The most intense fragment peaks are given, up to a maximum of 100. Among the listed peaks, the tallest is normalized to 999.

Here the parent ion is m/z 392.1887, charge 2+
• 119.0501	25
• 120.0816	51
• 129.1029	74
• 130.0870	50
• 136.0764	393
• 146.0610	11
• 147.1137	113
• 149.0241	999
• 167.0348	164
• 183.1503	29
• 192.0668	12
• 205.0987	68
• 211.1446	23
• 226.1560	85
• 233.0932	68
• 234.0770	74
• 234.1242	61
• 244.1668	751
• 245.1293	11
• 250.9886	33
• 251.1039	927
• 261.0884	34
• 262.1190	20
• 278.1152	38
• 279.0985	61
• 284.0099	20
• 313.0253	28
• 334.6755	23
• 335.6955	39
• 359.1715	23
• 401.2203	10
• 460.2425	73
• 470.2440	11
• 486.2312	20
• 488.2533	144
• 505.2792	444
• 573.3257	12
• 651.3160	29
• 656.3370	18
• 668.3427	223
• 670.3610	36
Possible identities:
1. N(deam)YNFPK | fairly high
Mods: deamidation on N1 | Molecular formula: C37H50N8O11 | Matched intensity: 67% | Bond coverage: 4 of 5 | Measured neutral mass: 782.363 Da | Order not fixed by the main ion series: N3-F4
Interpreted peaks: [(120.0816, "immonium F"), (129.1029, "y1-H2O"), (130.0870, "y1-NH3"), (136.0764, "immonium Y"), (147.1137, "y1"), (226.1560, "y2-H2O"), (234.1242, "internal NF-CO"), (244.1668, "y2"), (245.1293, "internal FP"), (251.1039, "a2"), (261.0884, "b2-H2O"), (262.1190, "internal NF"), (278.1152, "internal YN"), (279.0985, "b2"), (334.6755, "y5++"), (359.1715, "internal NFP"), (488.2533, "y4-NH3"), (505.2792, "y4"), (651.3160, "y5-NH3"), (668.3427, "y5")]

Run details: Organism(s): Homo sapiens. Enzymatic digestion was performed using trypsin. Dissociation method: HCD.